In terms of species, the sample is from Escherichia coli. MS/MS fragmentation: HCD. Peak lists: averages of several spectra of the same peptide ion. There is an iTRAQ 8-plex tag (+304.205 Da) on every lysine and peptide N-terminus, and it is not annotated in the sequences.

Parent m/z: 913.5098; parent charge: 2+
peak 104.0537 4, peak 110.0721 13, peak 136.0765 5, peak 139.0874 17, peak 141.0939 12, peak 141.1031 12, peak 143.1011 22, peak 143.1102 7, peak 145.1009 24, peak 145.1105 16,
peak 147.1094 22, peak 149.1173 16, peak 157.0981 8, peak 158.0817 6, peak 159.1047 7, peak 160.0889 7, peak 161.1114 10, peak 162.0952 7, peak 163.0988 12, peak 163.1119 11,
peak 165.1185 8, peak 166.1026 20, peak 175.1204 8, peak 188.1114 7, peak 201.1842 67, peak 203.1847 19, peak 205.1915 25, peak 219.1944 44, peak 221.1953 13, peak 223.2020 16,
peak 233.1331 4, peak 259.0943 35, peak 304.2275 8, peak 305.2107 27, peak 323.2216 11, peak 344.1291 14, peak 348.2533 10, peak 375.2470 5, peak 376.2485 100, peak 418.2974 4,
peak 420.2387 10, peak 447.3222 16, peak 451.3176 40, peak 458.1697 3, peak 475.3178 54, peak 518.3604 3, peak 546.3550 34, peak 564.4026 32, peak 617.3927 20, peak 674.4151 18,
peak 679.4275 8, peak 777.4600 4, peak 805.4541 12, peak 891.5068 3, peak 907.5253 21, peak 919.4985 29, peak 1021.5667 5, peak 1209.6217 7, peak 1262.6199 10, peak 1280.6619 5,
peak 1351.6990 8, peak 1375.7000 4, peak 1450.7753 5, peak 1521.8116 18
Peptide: AVAAGMNPMDLK 0.99
Chemical formula: C65[13C]14H136N20[15N]2O22S2 | Intensity explained: 47% | Bonds covered: 10 of 11 | From protein: Chaperonin GroEL (groEL, P0A6F5) | Position in protein: 106-117 | Protein's organism: Escherichia coli | Order taken from the database: P8-M9
Interpreted peaks: Imm-M (104.0537); intact tag (305.2107); internal-PMD (344.1291); a1 (348.2533); b1 (376.2485); a2 (447.3222); y1 (451.3176); internal-NPMD (458.1697); b2 (475.3178); a3 (518.3604); b3 (546.3550); y2 (564.4026); b4 (617.3927); b5 (674.4151); y3 (679.4275); a6 (777.4600); b6 (805.4541); a7 (891.5068); y5 (907.5253); b7 (919.4985); y6 (1021.5667); y8 (1209.6217); b10 (1262.6199); y9 (1280.6619); y10 (1351.6990); b11 (1375.7000); y11 (1450.7753)